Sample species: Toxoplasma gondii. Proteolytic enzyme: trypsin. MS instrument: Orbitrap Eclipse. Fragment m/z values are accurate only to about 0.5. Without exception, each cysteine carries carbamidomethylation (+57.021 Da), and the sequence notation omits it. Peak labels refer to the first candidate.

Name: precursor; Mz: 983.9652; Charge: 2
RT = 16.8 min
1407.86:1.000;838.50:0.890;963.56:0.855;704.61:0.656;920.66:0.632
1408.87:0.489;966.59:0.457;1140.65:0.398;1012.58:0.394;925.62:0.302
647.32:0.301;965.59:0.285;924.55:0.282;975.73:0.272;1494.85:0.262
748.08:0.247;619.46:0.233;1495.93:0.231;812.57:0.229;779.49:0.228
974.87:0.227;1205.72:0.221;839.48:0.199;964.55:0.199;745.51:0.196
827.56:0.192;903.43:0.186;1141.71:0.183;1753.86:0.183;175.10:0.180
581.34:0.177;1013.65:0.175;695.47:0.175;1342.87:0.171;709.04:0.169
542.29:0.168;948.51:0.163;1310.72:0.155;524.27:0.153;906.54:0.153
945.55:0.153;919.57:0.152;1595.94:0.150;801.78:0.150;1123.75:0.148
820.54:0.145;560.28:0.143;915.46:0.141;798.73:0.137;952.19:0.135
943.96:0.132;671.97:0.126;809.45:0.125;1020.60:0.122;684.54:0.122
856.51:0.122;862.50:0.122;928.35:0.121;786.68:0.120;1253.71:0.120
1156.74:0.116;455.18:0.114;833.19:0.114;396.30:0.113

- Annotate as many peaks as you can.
  m/z 175.10: y1+
m/z 396.30: y3-NH3+
m/z 542.29: b7-H2O+
m/z 560.28: b7+
m/z 684.54: y6+
m/z 695.47: y14-H2O++
m/z 704.61: y14++
m/z 748.08: y15++
m/z 798.73: y16++
m/z 809.45: b10-H2O+
m/z 820.54: y8-H2O+
m/z 827.56: b10+
m/z 838.50: y8+
m/z 839.48: y8+ M+1
m/z 862.50: y18++
m/z 925.62: y9+
m/z 974.87: precursor-H2O++
m/z 1012.58: y10+
m/z 1013.65: y10+ M+1
m/z 1140.65: y11+
m/z 1141.71: y11+ M+1
m/z 1253.71: y12+
m/z 1310.72: y13+
m/z 1407.86: y14+
m/z 1408.87: y14+ M+1
m/z 1494.85: y15+
m/z 1495.93: y15+ M+1
m/z 1595.94: y16+

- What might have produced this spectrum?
  GGEGATSPGIQSSPGPSSTHR
How sure: 99%
Close rivals: -